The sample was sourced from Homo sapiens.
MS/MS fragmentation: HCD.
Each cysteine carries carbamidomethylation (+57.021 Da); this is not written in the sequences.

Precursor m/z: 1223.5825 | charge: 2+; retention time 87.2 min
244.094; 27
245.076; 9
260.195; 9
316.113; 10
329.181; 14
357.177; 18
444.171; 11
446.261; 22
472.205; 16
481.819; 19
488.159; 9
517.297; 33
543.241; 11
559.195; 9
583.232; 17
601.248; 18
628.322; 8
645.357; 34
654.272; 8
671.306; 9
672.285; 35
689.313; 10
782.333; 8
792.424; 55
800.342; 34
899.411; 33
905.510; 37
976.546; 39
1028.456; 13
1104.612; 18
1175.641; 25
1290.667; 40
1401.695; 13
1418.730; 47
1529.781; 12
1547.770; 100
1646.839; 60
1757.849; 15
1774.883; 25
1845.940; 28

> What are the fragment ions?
{"244.094": "b3+", "245.076": "DE internal", "260.195": "y2+", "316.113": "DEA internal", "329.181": "a4+", "357.177": "b4+", "444.171": "DEAQ internal", "446.261": "y4+", "472.205": "b5+", "517.297": "y5+", "583.232": "b6-H2O+", "601.248": "b6+", "645.357": "y6+", "654.272": "b7-H2O+", "672.285": "b7+", "782.333": "b8-H2O+", "792.424": "y7+", "800.342": "b8+", "899.411": "b9+", "905.510": "y8+", "976.546": "y9+", "1028.456": "b10+", "1104.612": "y10+", "1175.641": "y11+", "1290.667": "y12+", "1401.695": "y13-NH3+", "1418.730": "y13+", "1547.770": "y14+", "1646.839": "y15+", "1774.883": "y16+", "1845.940": "y17+"}

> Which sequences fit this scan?
DAGIDEAQVEQDAQALFQAGELK [highly likely]

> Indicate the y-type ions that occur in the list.
y2, y4, y5, y6, y7, y8, y9, y10, y11, y12, y13, y14, y15, y16 and y17.